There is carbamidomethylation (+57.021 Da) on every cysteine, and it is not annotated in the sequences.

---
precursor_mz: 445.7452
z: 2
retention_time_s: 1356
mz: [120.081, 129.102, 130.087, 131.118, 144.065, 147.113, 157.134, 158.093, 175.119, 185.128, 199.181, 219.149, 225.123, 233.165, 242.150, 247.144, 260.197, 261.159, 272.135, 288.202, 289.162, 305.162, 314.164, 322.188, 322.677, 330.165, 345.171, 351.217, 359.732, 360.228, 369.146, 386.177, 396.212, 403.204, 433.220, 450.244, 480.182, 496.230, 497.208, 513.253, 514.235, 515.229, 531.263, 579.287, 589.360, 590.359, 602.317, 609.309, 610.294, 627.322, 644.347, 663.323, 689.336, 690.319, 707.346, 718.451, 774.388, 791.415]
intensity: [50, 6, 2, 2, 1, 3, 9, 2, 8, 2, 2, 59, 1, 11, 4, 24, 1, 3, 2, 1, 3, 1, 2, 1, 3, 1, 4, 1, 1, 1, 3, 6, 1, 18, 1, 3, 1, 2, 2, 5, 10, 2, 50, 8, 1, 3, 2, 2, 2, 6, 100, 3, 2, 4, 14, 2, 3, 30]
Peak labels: y1 +R at 175.119, y2 +N at 289.162, y3 +N at 403.204, y4 +Q at 531.263, y5 +L at 644.347, y5++ at 322.677, y6 +F at 791.415, y6++ at 396.212, b2 +VF at 247.144, b3 +L at 360.228, y1-NH3 at 158.093, y2-NH3 at 272.135, y3-NH3 at 386.177, y4-H2O at 513.253, y4-NH3 at 514.235, y5-NH3 at 627.322, y5-NH3++ at 314.164, y6-NH3 at 774.388, a2 at 219.149, int(FL-CO) at 233.165, int(LQ) at 242.150, int(FL) at 261.159, imm F at 120.081
Match: VFLQNNR - high, 99%
Molecular formula: C39H63N13O11
Calculated mass: 889.4770 Da
Precursor mass error: -1.3 ppm
Explained intensity: 81%
Order not shown by the fragments: none

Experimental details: Conditions of this sample: run type: standard. Precursor fragmentation: HCD. The sample consists of synthetic peptides.